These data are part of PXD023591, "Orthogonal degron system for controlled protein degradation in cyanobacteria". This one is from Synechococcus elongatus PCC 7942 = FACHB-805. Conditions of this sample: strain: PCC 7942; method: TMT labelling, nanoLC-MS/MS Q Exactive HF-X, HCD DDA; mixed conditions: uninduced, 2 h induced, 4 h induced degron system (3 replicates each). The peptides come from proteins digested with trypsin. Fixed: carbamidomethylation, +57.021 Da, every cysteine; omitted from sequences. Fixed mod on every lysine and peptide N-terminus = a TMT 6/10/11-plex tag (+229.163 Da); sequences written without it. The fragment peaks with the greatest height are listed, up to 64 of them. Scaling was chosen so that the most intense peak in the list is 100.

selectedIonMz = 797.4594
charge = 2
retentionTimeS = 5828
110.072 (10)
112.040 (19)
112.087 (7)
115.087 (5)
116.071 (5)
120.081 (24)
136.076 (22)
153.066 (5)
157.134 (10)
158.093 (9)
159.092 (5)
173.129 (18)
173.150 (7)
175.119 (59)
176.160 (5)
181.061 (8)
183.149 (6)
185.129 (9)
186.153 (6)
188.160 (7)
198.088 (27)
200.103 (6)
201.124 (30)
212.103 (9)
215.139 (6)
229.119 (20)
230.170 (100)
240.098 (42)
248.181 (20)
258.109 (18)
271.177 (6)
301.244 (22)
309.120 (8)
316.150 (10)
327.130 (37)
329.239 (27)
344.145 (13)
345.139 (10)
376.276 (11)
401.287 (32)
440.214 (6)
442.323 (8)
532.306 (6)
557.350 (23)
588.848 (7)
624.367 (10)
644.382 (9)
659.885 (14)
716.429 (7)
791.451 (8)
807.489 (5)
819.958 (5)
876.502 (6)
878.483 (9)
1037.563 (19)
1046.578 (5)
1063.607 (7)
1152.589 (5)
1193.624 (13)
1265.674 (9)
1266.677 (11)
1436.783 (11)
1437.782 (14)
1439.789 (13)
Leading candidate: VLDSFSLSDLLR, 99%
Modifications: only the fixed ones | Monoisotopic mass: 1592.8977 Da | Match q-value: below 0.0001 | Source protein: Type IV pilus assembly protein PilM (Synpcc7942_2453, Q31KD6) | Protein positions: 57-68 | Measured neutral mass: 1592.904 Da
Annotated peaks:
y1: 175.119
y3: 401.287
y6: 716.429
y9: 1037.563
y10: 1152.589
y11: 1265.674
b1: 329.239
b2: 442.323
b3: 557.350
b4: 644.382
b5: 791.451
b6: 878.483
b9: 1193.624
y1-NH3: 158.093
y2-NH3: 271.177
a1: 301.244
internal LDS: 316.150
imm. R-NH3: 112.087
imm. F: 120.081
whole tag: 230.170
y11 isotope: 1266.677